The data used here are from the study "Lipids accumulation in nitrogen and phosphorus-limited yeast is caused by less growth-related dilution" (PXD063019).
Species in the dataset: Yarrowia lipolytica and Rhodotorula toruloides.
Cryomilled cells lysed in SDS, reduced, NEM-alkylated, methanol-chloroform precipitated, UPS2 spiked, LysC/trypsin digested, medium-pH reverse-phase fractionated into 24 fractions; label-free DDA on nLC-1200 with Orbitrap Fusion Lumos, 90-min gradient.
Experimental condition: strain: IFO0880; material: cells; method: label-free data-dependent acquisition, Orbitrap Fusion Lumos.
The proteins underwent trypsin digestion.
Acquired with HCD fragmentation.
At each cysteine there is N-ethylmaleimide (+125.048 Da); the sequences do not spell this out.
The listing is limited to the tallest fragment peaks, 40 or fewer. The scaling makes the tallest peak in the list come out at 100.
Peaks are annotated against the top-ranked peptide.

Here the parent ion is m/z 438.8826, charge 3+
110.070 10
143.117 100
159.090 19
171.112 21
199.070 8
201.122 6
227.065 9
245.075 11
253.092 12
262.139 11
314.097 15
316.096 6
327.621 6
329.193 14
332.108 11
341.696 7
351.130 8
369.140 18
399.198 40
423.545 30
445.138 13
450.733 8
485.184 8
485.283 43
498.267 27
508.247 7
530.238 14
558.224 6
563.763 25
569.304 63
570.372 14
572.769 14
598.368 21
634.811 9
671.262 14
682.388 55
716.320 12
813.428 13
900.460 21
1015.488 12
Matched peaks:
* 110.070 = H immonium
* 143.117 = a2
* 171.112 = b2
* 227.065 = int ED-H2O
* 245.075 = int ED
* 253.092 = int HD
* 262.139 = y2
* 314.097 = int EDS-H2O
* 332.108 = int EDS
* 341.696 = y6(2+)
* 399.198 = y3
* 450.733 = y8(2+)
* 498.267 = y4
* 508.247 = y9(2+)
* 563.763 = y10-H2O(2+)
* 569.304 = y5
* 572.769 = y10(2+)
* 682.388 = y6
* 813.428 = y7
* 900.460 = y8
* 1015.488 = y9
Peptide: AVEDSMLAVHDK (almost certain)
Modifications: none
Formula: C55H91N15O20S
Mass error: -2.0 ppm
Explained intensity: 65%
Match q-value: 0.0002
Observed mass: 1313.626 Da
Stretches of unproven order: A1-V2, D11-K12